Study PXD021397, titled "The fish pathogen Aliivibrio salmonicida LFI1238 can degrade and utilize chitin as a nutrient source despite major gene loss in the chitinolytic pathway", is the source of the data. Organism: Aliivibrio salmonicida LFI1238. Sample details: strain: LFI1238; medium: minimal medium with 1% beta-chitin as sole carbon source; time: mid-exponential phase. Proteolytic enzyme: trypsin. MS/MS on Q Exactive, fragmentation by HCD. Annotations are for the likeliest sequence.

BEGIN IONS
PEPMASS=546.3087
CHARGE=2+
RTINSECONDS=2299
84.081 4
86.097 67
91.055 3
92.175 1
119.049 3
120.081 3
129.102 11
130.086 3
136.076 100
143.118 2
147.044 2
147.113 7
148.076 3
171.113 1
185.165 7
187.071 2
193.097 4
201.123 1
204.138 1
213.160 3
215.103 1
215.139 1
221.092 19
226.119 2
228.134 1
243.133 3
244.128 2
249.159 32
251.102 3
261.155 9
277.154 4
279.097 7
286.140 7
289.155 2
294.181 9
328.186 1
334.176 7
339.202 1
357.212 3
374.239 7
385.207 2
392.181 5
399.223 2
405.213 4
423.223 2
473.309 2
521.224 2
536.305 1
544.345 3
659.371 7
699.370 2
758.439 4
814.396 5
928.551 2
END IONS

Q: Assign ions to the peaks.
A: 147.113 -> y1 +K; 261.155 -> y2 +N; 374.239 -> y3 +L; 473.309 -> y4 +V; 544.345 -> y5 +A; 659.371 -> y6 +D; 758.439 -> y7 +V; 928.551 -> y9 +GL; 221.092 -> b2 +YG; 334.176 -> b3 +L; 129.102 -> y1-H2O; 130.086 -> y1-NH3; 244.128 -> y2-NH3; 357.212 -> y3-NH3; 193.097 -> a2; 143.118 -> int GL-CO; 171.113 -> int GL; 185.165 -> int LV-CO; 187.071 -> int DA; 213.160 -> int LV; 215.103 -> int VD; 228.134 -> int LN; 286.140 -> int VDA; 328.186 -> int LVD; 385.207 -> int GLVD; 399.223 -> int LVDA; 84.081 -> K-NH3 immonium; 86.097 -> L/I immonium; 136.076 -> Y immonium

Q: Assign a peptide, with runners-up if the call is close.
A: YGLVDAVLNK (firm, 99%)
Further peaks fit a co-eluting peptide: YIDYLEFK (2+, m/z 545.78): 277.154 -> b2; 294.181 -> y2; 392.181 -> b3; 423.223 -> y3; 536.305 -> y4; 699.370 -> y5; 814.396 -> y6